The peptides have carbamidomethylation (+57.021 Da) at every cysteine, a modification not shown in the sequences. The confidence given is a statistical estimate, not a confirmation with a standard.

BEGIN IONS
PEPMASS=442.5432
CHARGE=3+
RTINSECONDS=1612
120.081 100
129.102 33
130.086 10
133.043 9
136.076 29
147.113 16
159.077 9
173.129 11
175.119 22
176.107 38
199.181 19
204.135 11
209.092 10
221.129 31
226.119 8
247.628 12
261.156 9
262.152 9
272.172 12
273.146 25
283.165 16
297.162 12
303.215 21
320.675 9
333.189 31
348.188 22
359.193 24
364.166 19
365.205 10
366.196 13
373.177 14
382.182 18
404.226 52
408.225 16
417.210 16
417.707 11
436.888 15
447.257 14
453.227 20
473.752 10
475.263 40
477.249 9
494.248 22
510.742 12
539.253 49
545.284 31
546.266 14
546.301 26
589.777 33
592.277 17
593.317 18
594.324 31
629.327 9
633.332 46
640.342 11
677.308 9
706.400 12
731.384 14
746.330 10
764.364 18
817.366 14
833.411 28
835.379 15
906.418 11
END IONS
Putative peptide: FTGDSSHFVSGGK
Confidence in the match: confident
Mass error: +2.3 ppm
Cleavages seen: 11 of 12
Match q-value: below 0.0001
Stretches of unproven order: none
Fragment assignments: 120.081 Imm-F, 129.102 y1-H2O, 130.086 y1-NH3, 147.113 y1, 204.135 y2, 221.129 a2, 261.156 y3, 348.188 y4, 366.196 y7++, 447.257 y5, 453.227 y9++, 510.742 y10++, 539.253 y11++, 589.777 y12++, 594.324 y6, 731.384 y7
Looks chimeric with: ARHEVLLISAEQDKR/4 at m/z 442.00, with 175.119 y1, 303.215 y2, 365.205 b3, 494.248 b4, 546.301 y4, 593.317 b5, 706.400 b6, 833.411 y7

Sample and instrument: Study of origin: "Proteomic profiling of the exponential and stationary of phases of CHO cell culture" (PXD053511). Species of origin: Cricetulus griseus. Protease: trypsin. Data were collected with HCD fragmentation on Orbitrap Eclipse.